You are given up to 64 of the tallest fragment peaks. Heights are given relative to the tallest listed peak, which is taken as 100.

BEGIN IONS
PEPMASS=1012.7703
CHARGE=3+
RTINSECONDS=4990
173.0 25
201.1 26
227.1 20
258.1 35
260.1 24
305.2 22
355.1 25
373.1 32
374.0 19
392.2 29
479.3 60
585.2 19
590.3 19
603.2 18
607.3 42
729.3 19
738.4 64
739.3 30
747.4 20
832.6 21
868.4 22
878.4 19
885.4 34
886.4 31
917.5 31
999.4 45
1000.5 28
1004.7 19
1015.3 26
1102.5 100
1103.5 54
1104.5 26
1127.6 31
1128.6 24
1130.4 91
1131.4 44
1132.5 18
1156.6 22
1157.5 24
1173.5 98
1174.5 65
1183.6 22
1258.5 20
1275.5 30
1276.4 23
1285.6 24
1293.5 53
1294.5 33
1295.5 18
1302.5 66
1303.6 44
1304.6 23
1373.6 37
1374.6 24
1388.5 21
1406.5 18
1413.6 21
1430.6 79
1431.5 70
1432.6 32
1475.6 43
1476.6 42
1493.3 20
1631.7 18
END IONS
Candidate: GTGAGGDSGPEEDYLSLGAEACNFMQSSSAK
Confidence: 99%
Precursor error: +4.3 ppm; Intensity explained: 70%; Backbone bonds with an ion: 18 of 30; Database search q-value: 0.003; Source protein: Synaptopodin-2 (SYNPO2, Q9UMS6); Taxon: Homo sapiens; Order not shown by the fragments: G1-S8, G9-E12, S29-K31
Assigned peaks: y3 at 305.2 | y4 at 392.2 | y5 at 479.3 | y6 at 607.3 | y7 at 738.4 | y8 at 885.4 | y9 at 999.4 | y10 at 1102.5 | y11 at 1173.5 | y12 at 1302.5 | y13 at 1373.6 | y14 at 1430.6 | b8 at 603.2 | b12 at 1015.3 | b13 at 1130.4 | b14 at 1293.5 | b15 at 1406.5 | b16²⁺ at 747.4 | b18²⁺ at 832.6 | y6-NH3 at 590.3 | y12-NH3 at 1285.6 | y14-NH3 at 1413.6 | b8-H2O at 585.2 | b14-H2O at 1275.5 | b16-H2O at 1475.6 | a10 at 729.3 | y2-NH3 or b6²⁺ at 201.1 | y9 isotope at 1000.5 | y10 isotope at 1103.5 | b13 isotope at 1131.4 | y11 isotope at 1174.5 | b14-H2O isotope at 1276.4 | b14 isotope at 1294.5 | y12 isotope at 1303.6 | y13 isotope at 1374.6 | y14 isotope at 1431.5 | b16-H2O isotope at 1476.6

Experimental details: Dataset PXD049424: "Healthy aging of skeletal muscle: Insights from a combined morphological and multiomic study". This sample is of Homo sapiens origin. Experimental condition: material: skeletal muscle biopsy; clinical group: healthy (no neuromuscular disorder); extract: whole tissue protein lysate, tryptic digest. For digestion, trypsin was used. Instrument used: Orbitrap Fusion Lumos. Fragmentation used: HCD. Fragments were measured at unit resolution, so match them within 0.5 m/z.